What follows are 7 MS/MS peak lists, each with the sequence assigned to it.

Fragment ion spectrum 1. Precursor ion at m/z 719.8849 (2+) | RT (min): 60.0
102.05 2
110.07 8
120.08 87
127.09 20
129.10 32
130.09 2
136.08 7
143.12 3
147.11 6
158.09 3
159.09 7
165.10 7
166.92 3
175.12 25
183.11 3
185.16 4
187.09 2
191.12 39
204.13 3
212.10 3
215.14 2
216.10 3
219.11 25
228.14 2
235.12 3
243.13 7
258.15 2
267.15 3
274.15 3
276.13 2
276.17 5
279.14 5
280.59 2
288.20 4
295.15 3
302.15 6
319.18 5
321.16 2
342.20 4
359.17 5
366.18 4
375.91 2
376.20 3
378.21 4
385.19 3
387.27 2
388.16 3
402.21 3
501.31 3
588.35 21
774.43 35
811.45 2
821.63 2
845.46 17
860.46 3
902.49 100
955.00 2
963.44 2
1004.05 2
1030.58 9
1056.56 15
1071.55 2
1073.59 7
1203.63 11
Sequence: AFFK[Carbamyl]GAWSNVLR
Match confidence: 0.99
Modifications: carbamylation on K4; Molecular formula: C68H99N19O16; Precursor mass error: +2.5 ppm
Ions assigned: {"Imm-F": 120.08, "y1-NH3+": 158.09, "Imm-W": 159.09, "y1+": 175.12, "a2+": 191.12, "b2+": 219.11, "internal FF-CO": 267.15, "y2+": 288.20, "internal FF": 295.15, "internal FK[Carbamyl]": 319.18, "b3+": 366.18, "internal FK[Carbamyl]G": 376.20, "y3+": 387.27, "internal WSN": 388.16, "y4+": 501.31, "y5+": 588.35, "y6+": 774.43, "y7+": 845.46, "y8+": 902.49, "y9-NH3+": 1056.56, "y9+": 1073.59, "y10-NH3+": 1203.63}

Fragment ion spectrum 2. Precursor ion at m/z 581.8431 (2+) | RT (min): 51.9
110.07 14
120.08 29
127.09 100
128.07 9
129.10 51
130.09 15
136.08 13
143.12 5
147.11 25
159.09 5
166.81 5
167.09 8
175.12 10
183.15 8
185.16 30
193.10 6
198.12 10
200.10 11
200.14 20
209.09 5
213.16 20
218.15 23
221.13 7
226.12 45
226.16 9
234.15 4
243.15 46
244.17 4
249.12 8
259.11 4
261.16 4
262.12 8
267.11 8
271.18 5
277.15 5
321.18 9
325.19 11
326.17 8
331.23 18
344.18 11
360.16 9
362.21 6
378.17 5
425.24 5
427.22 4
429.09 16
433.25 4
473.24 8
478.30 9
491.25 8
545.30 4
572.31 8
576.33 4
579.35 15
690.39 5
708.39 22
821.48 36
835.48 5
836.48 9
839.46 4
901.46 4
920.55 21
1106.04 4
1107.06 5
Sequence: [Carbamyl]-AKVLETFLAK
Match confidence: 0.99
Modifications: carbamylation on the N-terminus; Molecular formula: C54H91N13O15; Precursor mass error: -3.5 ppm
Ions assigned: {"Imm-F": 120.08, "y1-H2O+": 129.10, "y1-NH3+": 130.09, "y1+": 147.11, "y2-H2O+": 200.14, "y2+": 218.15, "b2-NH3+": 226.12, "b2+": 243.15, "b3-NH3+": 325.19, "internal LET-H2O": 326.17, "y3+": 331.23, "internal LET": 344.18, "internal ETF-H2O": 360.16, "internal TFL": 362.21, "internal ETF": 378.17, "y4+": 478.30, "internal LETF": 491.25, "y5+": 579.35, "y6+": 708.39, "y7+": 821.48, "y8+": 920.55}

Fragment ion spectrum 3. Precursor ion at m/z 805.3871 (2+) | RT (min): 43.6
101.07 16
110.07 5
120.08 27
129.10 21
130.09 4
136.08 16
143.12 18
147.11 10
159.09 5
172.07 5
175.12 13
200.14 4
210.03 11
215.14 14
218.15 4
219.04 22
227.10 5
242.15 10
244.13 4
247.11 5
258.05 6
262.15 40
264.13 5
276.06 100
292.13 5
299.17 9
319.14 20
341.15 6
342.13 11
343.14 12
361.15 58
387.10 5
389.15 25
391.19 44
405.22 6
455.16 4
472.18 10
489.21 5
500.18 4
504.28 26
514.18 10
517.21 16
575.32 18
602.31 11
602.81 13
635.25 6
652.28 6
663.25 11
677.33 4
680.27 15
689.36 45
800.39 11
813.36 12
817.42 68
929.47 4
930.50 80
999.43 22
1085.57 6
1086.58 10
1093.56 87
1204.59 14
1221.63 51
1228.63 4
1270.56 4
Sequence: C[Carbamidomethyl]GGIQ[Deamidated]YLQNAIESR
Match confidence: 0.99
Modifications: carbamidomethylation on C1 and deamidation on Q5; Molecular formula: C67H108N20O24S; Precursor mass error: +1.9 ppm
Ions assigned: {"Imm-Q": 101.07, "Imm-Y": 136.08, "y1+": 175.12, "internal LQ": 242.15, "y2+": 262.15, "internal NAI": 299.17, "y3+": 391.19, "internal YLQ": 405.22, "a5+": 489.21, "b5-NH3+": 500.18, "y4+": 504.28, "b5+": 517.21, "y5+": 575.32, "y10-H2O++": 602.81, "a6+": 652.28, "b6-NH3+": 663.25, "b6+": 680.27, "y6+": 689.36, "y7-NH3+": 800.39, "y7+": 817.42, "y8+": 930.50, "y9+": 1093.56, "y10-H2O+": 1204.59}

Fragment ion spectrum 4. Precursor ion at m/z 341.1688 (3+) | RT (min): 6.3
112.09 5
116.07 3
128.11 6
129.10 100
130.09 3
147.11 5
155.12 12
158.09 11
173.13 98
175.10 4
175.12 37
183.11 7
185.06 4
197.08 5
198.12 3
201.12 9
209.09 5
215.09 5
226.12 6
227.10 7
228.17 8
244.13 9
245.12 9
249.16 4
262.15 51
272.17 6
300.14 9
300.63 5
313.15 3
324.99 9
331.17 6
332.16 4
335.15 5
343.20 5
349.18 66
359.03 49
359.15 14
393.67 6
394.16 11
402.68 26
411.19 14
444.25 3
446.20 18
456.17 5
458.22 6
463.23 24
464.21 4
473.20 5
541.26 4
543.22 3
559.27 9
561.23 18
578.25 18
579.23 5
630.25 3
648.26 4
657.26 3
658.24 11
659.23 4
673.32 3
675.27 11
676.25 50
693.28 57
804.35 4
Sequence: TVKN[Deamidated]DNSSR
Match confidence: 0.99
Modifications: deamidation on N4; Molecular formula: C39H68N14O18; Precursor mass error: +0.9 ppm
Ions assigned: {"Imm-R-NH3": 112.09, "y1-NH3+": 158.09, "a2+": 173.13, "y3++": 175.10, "y1+": 175.12, "b2-H2O+": 183.11, "b2+": 201.12, "internal VK": 228.17, "internal KN[Deamidated]": 244.13, "y2-NH3+": 245.12, "y2+": 262.15, "y3-H2O+": 331.17, "y3-NH3+": 332.16, "internal VKN[Deamidated]": 343.20, "y3+": 349.18, "internal KN[Deamidated]D": 359.15, "y7-NH3++": 402.68, "y7++": 411.19, "b4+": 444.25, "y4-NH3+": 446.20, "internal VKN[Deamidated]D": 458.22, "y4+": 463.23, "internal KN[Deamidated]DN": 473.20, "b5-H2O+": 541.26, "b5+": 559.27, "y5-NH3+": 561.23, "y5+": 578.25, "b6+": 673.32, "y6-H2O+": 675.27, "y6-NH3+": 676.25, "y6+": 693.28, "y7-NH3+": 804.35}

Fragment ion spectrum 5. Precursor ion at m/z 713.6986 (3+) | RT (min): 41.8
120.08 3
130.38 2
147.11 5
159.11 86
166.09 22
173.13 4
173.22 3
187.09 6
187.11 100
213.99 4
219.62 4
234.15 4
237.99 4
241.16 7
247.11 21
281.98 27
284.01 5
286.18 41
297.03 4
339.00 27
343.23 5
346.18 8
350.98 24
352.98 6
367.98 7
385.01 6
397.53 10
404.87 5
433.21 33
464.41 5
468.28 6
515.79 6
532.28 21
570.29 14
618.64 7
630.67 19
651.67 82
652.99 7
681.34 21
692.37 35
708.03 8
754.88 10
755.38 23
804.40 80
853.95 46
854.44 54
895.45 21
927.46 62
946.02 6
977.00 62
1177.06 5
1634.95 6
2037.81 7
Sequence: SVVM[Oxidation]VVFSEDKNRDEQLK
Match confidence: 0.90
Modifications: oxidation on M4; Molecular formula: C91H151N25O32S; Precursor mass error: +2.9 ppm
Ions assigned: {"Imm-F": 120.08, "y1+": 147.11, "a2+": 159.11, "b2+": 187.11, "internal VM[Oxidation]": 247.11, "b3+": 286.18, "internal VVM[Oxidation]": 346.18, "b4+": 433.21, "b5-CH4SO+": 468.28, "y8++": 515.79, "b5+": 532.28, "y15+++": 618.64, "y16+++": 651.67, "y11++": 681.34, "parent-CH4SO+++": 692.37, "parent-NH3+++": 708.03, "y12++": 754.88, "y13++": 804.40, "y14++": 853.95, "y14++ M+1": 854.44, "y15++": 927.46, "y16++": 977.00}

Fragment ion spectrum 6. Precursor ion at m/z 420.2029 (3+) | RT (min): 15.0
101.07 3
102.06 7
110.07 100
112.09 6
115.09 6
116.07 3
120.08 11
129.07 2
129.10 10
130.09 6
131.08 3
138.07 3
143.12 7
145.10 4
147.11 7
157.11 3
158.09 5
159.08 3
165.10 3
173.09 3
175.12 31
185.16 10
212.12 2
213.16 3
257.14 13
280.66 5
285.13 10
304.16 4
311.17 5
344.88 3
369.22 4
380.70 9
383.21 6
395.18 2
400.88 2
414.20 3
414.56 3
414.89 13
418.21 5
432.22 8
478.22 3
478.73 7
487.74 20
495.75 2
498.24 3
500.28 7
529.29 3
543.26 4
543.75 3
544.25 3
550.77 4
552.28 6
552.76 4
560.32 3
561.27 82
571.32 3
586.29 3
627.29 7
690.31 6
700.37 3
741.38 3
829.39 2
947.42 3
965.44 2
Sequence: HFQREEQER
Match confidence: 0.99
Modifications: none; Molecular formula: C52H79N19O18; Precursor mass error: +1.4 ppm
Ions assigned: {"Imm-Q": 101.07, "Imm-E": 102.06, "Imm-H": 110.07, "Imm-R-NH3": 112.09, "Imm-F": 120.08, "y1-H2O+": 157.11, "y1-NH3+": 158.09, "y1+": 175.12, "a2+": 257.14, "b2+": 285.13, "y2+": 304.16, "b3-H2O+": 395.18, "b6++": 414.20, "y3+": 432.22, "b7++": 478.22, "y7-H2O++": 478.73, "y7++": 487.74, "y8-NH3++": 552.76, "y4+": 561.27, "y5+": 690.31, "y6-NH3+": 829.39}

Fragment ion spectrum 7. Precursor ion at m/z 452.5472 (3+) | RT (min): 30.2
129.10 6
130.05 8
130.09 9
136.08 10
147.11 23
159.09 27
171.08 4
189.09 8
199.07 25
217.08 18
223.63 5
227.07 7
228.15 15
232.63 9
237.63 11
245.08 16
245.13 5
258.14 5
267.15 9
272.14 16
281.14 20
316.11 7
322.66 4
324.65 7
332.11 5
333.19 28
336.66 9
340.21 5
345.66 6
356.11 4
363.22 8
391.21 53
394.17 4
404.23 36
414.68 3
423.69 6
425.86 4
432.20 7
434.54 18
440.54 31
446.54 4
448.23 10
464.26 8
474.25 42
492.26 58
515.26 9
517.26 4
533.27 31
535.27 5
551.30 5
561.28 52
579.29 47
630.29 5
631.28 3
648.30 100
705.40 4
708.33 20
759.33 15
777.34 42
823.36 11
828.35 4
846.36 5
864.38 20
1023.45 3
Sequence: RAYTSEDEAWK
Match confidence: 0.99
Modifications: none; Molecular formula: C59H86N16O21; Precursor mass error: +3.3 ppm
Ions assigned: {"y1-H2O+": 129.10, "y1-NH3+": 130.09, "Imm-Y": 136.08, "y1+": 147.11, "Imm-W": 159.09, "internal TS-H2O": 171.08, "internal TS": 189.09, "internal SE-H2O": 199.07, "internal SE": 217.08, "internal ED-H2O": 227.07, "b2+": 228.15, "b4-H2O++": 237.63, "internal ED": 245.08, "b5-H2O++": 281.14, "internal DEA": 316.11, "y5++": 324.65, "internal SED": 332.11, "y2+": 333.19, "b6-H2O++": 345.66, "a3+": 363.22, "b3+": 391.21, "y3+": 404.23, "y7-H2O++": 423.69, "parent-H2O+++": 446.54, "a4+": 464.26, "b4-H2O+": 474.25, "b4+": 492.26, "y4-H2O+": 515.26, "y4+": 533.27, "a5+": 551.30, "b5-H2O+": 561.28, "b5+": 579.29, "y5-H2O+": 630.29, "y5+": 648.30, "b6+": 708.33, "y6-H2O+": 759.33, "y6+": 777.34, "b7+": 823.36, "y7-H2O+": 846.36, "y7+": 864.38, "b9+": 1023.45}

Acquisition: The sample derives from Homo sapiens. For digestion, trypsin was used. Fragmentation: HCD.